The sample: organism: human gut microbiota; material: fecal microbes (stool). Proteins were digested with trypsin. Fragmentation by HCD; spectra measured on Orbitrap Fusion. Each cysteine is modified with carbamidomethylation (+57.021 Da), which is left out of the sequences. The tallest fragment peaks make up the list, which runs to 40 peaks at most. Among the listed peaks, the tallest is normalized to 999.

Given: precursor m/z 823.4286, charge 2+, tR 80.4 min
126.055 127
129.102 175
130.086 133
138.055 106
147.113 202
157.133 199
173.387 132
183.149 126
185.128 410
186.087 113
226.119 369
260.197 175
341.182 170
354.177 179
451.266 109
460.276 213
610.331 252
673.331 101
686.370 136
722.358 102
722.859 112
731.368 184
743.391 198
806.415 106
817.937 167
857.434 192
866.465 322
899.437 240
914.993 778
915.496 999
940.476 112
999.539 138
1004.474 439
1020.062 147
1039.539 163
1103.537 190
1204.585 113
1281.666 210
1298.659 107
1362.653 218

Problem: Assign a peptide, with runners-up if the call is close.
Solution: LAVGTTVM(+15.99)NGPEAEIK (confident)

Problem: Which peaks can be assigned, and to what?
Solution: 147.11 -> y1 | 260.20 -> y2 | 460.28 -> y4 | 686.37 -> y6 | 743.39 -> y7 | 857.43 -> y8 | 1004.47 -> y9 | 1103.54 -> y10 | 1204.59 -> y11 | 1362.65 -> y13 | 731.37 -> y14^2 | 185.13 -> b2 | 129.10 -> y1-H2O | 130.09 -> y1-NH3 | 940.48 -> y9-CH4SO | 1039.54 -> y10-CH4SO | 1298.66 -> y13-CH4SO | 722.36 -> y14-H2O^2 | 157.13 -> a2 | 722.86 -> y14-H2O^2 M+1

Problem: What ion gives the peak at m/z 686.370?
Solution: m/z 686.370 is identified as y6, representing the last 6 residues (PEAEIK), charge 1+.

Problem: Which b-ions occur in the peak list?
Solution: b2.

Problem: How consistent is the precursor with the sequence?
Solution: Calc. m/z 823.4269, error +2.0 ppm.